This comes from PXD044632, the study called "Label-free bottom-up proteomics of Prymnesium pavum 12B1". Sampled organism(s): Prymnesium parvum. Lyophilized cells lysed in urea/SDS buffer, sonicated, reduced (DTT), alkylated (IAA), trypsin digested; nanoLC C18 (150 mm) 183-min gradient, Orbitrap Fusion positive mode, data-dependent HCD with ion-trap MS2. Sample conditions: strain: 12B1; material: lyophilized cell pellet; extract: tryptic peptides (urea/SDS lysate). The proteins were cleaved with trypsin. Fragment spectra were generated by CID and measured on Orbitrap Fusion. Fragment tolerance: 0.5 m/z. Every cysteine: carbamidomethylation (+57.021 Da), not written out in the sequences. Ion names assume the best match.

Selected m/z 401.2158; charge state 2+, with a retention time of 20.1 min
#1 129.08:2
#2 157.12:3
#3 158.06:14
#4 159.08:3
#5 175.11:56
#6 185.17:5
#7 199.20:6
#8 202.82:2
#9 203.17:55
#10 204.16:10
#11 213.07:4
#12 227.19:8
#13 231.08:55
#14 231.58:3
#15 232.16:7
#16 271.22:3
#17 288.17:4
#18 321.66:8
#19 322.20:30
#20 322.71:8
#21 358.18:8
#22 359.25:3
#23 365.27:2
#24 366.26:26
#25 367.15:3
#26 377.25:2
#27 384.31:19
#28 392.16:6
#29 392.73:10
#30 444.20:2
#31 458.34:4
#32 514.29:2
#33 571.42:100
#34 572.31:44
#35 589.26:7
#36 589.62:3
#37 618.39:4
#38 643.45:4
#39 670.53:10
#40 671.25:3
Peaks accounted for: [(358.18, "y3"), (514.29, "y5"), (571.42, "y6"), (670.53, "y7"), (231.08, "b2"), (288.17, "b3"), (444.20, "b5"), (129.08, "y1-H2O"), (227.19, "y2-NH3"), (213.07, "b2-H2O"), (203.17, "a2"), (572.31, "y6 isotope")]
Candidate sequences:
* MVGGVNPK (90%)
Modifications: none; Chemical formula: C34H60N10O10S; Theoretical neutral mass: 800.4215 Da; Error: -5.5 ppm; Share of listed intensity explained: 54%; Backbone bonds with an ion: 4 of 7; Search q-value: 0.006; Order not fixed by the main ion series: G4-V5, N6-K8